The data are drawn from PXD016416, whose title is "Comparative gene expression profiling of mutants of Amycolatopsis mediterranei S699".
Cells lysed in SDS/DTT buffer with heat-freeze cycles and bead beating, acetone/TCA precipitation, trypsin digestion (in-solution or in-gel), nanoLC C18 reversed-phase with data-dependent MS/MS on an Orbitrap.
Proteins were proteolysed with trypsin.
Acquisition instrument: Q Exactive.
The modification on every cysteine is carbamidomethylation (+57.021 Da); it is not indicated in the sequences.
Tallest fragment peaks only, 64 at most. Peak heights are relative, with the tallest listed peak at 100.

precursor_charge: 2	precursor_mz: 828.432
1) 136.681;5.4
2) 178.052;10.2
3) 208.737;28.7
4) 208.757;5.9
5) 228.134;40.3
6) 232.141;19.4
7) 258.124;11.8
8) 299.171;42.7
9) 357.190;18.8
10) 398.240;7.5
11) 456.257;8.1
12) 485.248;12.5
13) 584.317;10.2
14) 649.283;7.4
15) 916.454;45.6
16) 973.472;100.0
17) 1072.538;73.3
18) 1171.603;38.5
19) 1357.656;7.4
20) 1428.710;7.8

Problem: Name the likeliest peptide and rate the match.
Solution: VQAWVVGPGIGTGSDGR [99%]

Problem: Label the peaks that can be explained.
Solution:
  232.141 y2
  649.283 y7
  916.454 y10
  973.472 y11
  1072.538 y12
  1171.603 y13
  1428.710 y15
  228.134 b2
  299.171 b3
  485.248 b4
  584.317 b5
  258.124 AW internal
  357.190 AWV internal
  456.257 AWVV internal

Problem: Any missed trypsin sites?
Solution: Count: 0.

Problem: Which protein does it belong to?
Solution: Bifunctional NAD(P)H-hydrate repair enzyme (nnrD, A0A9R0NRE0), residues 294 to 310.